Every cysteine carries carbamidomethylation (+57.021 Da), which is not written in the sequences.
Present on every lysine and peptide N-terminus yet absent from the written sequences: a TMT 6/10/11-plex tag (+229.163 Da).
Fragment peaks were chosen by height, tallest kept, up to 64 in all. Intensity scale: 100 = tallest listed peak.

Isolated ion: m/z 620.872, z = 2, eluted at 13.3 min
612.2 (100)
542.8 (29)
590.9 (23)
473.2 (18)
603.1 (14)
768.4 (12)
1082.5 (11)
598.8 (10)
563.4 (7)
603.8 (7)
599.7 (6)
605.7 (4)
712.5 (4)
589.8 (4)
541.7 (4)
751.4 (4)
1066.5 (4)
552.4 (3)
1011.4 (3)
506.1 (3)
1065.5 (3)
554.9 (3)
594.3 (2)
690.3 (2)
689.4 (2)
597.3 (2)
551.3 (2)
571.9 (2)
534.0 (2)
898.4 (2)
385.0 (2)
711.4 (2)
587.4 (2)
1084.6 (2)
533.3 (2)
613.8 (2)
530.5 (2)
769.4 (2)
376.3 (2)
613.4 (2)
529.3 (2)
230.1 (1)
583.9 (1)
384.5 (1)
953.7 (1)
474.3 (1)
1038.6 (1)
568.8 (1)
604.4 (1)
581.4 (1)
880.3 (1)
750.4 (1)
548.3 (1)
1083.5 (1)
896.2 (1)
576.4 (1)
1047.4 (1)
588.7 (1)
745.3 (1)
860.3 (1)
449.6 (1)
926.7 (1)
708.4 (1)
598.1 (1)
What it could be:
1. AGDRPINLR | 0.80
Measured neutral mass: 1239.729 Da
Annotated peaks:
- 768.4: y6
- 473.2: b3
- 1066.5: b8
- 594.3: y5-H2O
- 751.4: y6-NH3
- 474.3: b3 iso1
- 769.4: y6 iso1

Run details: Derived from Escherichia coli. Conditions of this sample: strain: DH5-alpha; material: cell lysate digest; medium: LB broth. enzyme=trypsin. The measurements used Orbitrap Fusion as the mass spectrometer and CID for fragmentation. Fragment tolerance: 0.5 m/z.